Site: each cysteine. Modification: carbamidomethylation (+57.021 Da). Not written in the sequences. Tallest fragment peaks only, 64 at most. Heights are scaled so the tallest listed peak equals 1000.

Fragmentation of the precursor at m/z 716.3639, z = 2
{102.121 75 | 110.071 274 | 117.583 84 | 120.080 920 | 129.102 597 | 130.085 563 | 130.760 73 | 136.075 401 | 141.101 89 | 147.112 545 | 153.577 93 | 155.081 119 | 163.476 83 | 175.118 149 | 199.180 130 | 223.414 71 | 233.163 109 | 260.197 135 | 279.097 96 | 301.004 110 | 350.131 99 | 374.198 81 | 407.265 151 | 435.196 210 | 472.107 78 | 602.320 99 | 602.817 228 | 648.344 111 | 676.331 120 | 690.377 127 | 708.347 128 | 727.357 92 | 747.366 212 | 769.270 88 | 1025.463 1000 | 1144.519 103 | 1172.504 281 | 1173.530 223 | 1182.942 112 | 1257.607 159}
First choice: RYDQLAYDFIK
Chance of being right: 0.99
Mods: none | Elemental formula: C67H98N16O19 | Precursor mass error: -4.3 ppm | Share of listed intensity explained: 64% | Cleavages seen: 6 of 10 | Protein: Cytochrome ubiquinol oxidase subunit I (NITMOv2_3643, A0A0K2GGF2) | Protein positions: 127-137 | Taxon: Nitrospira moscoviensis | Observed mass: 1430.713 Da | Residues the ladder does not order: R1-D3, Q4-L5, Y7-D8
Ion assignments: 147.112 = y1, 260.197 = y2, 407.265 = y3, 435.196 = b3, 676.331 = b5, 747.366 = b6, 374.198 = b6++, 1025.463 = b8, 129.102 = y1-H2O, 130.085 = y1-NH3, 1257.607 = y10-H2O, 648.344 = a5, 279.097 = int(YD), 350.131 = int(AYD), 120.080 = imm. F, 136.075 = imm. Y

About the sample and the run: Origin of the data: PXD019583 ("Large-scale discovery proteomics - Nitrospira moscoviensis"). Sample organism: Nitrospira moscoviensis. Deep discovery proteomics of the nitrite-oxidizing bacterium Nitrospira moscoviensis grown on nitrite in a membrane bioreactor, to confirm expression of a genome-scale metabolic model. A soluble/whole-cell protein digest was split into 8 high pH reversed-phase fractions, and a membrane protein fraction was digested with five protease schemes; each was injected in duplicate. Recorded for this sample: run type: fraction series; strain: M-1; genome: NZ_CP011801.1; material: cells; medium: NOB mineral salts medium with nitrite; setting: membrane bioreactor, steady state; extract: soluble protein fraction, high pH reversed-phase fractionated; fraction: high pH fraction 8. Protein cleavage by trypsin. The peptides were measured on Q Exactive.